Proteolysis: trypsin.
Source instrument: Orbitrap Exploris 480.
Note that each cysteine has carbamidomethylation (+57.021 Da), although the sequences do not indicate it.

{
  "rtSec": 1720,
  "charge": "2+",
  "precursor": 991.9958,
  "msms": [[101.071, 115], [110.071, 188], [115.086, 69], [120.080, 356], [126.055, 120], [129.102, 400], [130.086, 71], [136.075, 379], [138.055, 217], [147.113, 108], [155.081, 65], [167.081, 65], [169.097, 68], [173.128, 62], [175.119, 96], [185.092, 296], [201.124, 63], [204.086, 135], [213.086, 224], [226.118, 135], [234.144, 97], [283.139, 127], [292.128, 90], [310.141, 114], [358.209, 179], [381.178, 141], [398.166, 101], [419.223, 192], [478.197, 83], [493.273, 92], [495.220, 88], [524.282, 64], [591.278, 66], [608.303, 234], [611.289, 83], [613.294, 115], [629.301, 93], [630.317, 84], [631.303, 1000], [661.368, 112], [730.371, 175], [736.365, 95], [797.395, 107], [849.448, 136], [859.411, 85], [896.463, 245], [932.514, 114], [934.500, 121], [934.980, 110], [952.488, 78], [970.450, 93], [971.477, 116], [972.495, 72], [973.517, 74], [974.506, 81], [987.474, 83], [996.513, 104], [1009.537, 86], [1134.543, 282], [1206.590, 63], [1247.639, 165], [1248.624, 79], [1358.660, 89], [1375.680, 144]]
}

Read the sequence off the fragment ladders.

The neutral mass of the precursor (m/z 991.9958, 2+) is 1981.977 Da.

y-ion series, C-terminus onward, starting at 19.018 (water plus a proton):
y1 147.113: +128.095 = K
y2 234.144: +87.031 = S
y4 419.223: +185.079 = perhaps A + N, or G + Q (order unknown)
y6 631.303: +212.080 = perhaps D + P (order unknown)
y7 730.371: +99.068 = V
y8 859.411: +129.040 = E
y9 987.474: +128.063 = Q
y10 1134.543: +147.069 = F
y11 1247.639: +113.096 = L/I
y12 1375.680: +128.041 = Q
Step from the final y ion to the whole peptide (MH+): 607.30 = a gap of unknown composition

b series, N-terminal end first, starting from the mass of a proton (1.007):
b2 213.086: +212.079 = perhaps D + P (order unknown)
b3 310.141: +97.055 = P
b4 381.178: +71.037 = A
b5 495.220: +114.042 = N
b6 608.303: +113.083 = L/I
b7 736.365: +128.062 = Q
b8 849.448: +113.083 = L/I
b9 996.513: +147.065 = F

Sequence with mass gaps: [212.079]PANLQLFQEV[212.080][185.079]SK. L stands for leucine or isoleucine, which have the same mass.

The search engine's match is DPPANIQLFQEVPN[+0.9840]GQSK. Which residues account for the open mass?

212.079: DP, 212.080 by calculation
212.080: PN[+0.9840], 212.080 by calculation
185.079: GQ, 185.080 by calculation
The whole peptide comes to 1981.975 Da, against 1981.977 measured.

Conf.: very high
Peak assignments: immonium Q = 101.071 | immonium F = 120.080 | y1-H2O+ = 129.102 | y1-NH3+ = 130.086 | y1+ = 147.113 | PA internal = 169.097 | a2+ = 185.092 | b2+ = 213.086 | y2+ = 234.144 | PAN internal = 283.139 | b3-H2O+ = 292.128 | b3+ = 310.141 | b4+ = 381.178 | PN[+0.9840]GQ internal = 398.166 | y4+ = 419.223 | b5-NH3+ = 478.197 | PPANI internal = 493.273 | b5+ = 495.220 | PANIQ internal = 524.282 | b6-NH3+ = 591.278 | b6+ = 608.303 | y6-H2O+ = 613.294 | y6+ = 631.303 | y7+ = 730.371 | b7+ = 736.365 | b8+ = 849.448 | y8+ = 859.411 | y9-NH3+ = 970.450 | y9+ = 987.474 | b9+ = 996.513 | y10+ = 1134.543 | y11+ = 1247.639 | y12-NH3+ = 1358.660 | y12+ = 1375.680